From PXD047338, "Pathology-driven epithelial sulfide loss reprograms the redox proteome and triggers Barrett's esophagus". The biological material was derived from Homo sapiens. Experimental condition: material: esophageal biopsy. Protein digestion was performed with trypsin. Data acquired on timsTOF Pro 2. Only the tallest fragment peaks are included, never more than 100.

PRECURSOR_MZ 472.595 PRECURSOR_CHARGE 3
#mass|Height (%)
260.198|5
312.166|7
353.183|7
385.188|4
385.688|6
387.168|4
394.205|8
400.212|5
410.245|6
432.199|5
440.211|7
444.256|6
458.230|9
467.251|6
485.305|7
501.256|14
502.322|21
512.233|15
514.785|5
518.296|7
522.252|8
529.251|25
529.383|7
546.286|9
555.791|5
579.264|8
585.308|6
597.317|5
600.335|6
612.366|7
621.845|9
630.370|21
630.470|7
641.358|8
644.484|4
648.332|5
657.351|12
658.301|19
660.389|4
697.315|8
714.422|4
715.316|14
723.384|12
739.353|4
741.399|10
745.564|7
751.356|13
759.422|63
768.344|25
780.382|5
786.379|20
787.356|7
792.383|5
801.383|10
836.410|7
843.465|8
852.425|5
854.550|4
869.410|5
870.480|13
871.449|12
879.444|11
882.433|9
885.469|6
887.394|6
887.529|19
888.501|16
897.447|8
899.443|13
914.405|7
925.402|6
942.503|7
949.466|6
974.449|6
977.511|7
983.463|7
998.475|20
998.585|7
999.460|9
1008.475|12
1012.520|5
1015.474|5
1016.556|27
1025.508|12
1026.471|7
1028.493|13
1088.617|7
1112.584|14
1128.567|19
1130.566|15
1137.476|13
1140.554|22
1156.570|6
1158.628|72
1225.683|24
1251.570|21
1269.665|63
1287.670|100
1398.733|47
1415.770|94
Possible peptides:
- KEAAEKEQELLK, 99%
Formula: C61H106N16O22 | Calculated monoisotopic mass: 1414.7668 Da | Protein: Guanylate-binding protein 6 (GBP6, Q6ZN66) | Protein's organism: Homo sapiens | Measured neutral mass: 1414.763 Da | Stretches of unproven order: none
Labelled peaks:
y(2) 260.198
b(7)-NH3^2 385.188
b(4) 400.212
y(7)^2 444.256
y(4)-NH3 485.305
y(4) 502.322
b(5)-NH3 512.233
b(9)^2 522.252
b(5) 529.251
y(5)-H2O 612.366
y(5) 630.370
b(6) 657.351
y(6)-H2O 741.399
y(6) 759.422
b(7) 786.379
y(7)-NH3 870.480
y(7) 887.529
y(8) 1016.556
b(9)-NH3 1026.471
b(10) 1156.570
y(10) 1158.628
b(11) 1269.665
y(11) 1287.670
precursor 1415.770